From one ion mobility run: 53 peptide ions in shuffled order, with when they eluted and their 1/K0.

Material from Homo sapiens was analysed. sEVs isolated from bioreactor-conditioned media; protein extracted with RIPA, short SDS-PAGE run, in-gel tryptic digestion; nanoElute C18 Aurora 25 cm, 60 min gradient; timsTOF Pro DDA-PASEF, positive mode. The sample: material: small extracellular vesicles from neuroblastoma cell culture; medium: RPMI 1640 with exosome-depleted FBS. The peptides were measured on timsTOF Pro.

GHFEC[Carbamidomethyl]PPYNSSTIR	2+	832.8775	19.1	1.005
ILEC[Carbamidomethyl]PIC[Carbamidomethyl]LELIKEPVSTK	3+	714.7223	42.1	0.953
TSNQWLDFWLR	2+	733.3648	53.7	0.979
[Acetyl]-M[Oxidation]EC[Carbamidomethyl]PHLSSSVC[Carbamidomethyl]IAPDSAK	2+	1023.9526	28.4	1.145
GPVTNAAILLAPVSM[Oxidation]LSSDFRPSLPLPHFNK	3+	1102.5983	56.9	1.155
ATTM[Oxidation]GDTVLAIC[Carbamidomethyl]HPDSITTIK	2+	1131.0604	33.0	1.261
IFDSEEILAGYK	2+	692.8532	39.1	0.967
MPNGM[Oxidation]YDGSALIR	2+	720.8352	26.5	0.979
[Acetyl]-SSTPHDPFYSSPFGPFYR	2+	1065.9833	47.2	1.183
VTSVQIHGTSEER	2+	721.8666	11.4	0.994
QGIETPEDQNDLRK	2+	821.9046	15.1	1.033
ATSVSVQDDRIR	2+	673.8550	13.9	0.983
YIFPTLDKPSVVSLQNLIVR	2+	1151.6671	52.1	1.254
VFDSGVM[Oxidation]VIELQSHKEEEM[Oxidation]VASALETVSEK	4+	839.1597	50.1	1.030
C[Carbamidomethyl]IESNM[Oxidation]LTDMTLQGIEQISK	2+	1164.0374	52.5	1.223
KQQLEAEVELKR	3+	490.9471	14.9	0.779
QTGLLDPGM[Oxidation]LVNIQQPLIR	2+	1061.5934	50.1	1.195
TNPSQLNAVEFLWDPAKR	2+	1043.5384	44.2	1.201
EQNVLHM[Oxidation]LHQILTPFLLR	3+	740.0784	52.3	0.944
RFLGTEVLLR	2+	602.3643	30.8	0.921
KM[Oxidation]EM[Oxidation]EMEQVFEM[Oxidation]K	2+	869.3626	21.6	1.082
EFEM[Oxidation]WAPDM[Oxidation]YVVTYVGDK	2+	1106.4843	44.9	1.193
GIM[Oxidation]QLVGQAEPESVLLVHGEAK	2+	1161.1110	39.5	1.306
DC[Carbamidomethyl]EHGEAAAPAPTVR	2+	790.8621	12.7	1.004
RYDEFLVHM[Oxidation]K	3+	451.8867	17.5	0.755
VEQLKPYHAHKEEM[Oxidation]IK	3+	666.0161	9.7	0.955
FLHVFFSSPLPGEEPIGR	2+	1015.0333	45.0	1.176
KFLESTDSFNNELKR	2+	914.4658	23.1	1.104
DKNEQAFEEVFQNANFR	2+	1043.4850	40.3	1.152
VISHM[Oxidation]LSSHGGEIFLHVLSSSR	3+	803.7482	31.7	1.038
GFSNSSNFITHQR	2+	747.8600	18.2	1.047
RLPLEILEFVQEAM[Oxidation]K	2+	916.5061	51.3	1.108
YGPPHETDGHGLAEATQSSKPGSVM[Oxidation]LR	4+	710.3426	20.1	0.941
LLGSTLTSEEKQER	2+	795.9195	18.1	1.076
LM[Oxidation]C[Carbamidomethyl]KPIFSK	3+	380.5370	15.2	0.733
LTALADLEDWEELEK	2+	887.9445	50.1	1.110
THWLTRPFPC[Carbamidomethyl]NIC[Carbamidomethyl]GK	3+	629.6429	26.8	0.851
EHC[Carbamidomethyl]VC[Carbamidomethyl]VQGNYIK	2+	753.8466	15.9	1.000
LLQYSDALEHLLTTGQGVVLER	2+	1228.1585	52.8	1.376
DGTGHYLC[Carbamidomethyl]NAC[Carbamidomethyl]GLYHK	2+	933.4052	20.0	1.123
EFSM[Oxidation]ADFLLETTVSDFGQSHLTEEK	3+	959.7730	50.8	1.076
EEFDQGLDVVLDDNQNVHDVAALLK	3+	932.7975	51.1	1.018
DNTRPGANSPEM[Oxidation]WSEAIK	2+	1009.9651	25.3	1.131
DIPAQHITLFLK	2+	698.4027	40.1	0.993
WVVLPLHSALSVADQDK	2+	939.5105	41.8	1.178
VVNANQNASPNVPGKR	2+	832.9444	10.8	1.079
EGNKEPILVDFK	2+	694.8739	27.9	0.971
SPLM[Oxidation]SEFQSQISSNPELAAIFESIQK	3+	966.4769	58.0	1.002
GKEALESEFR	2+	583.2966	15.7	0.903
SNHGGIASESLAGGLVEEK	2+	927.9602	25.9	1.129
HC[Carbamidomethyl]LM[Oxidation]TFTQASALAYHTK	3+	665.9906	23.7	0.941
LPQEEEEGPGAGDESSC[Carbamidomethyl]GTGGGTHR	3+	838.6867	13.1	0.938
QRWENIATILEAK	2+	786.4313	37.7	1.087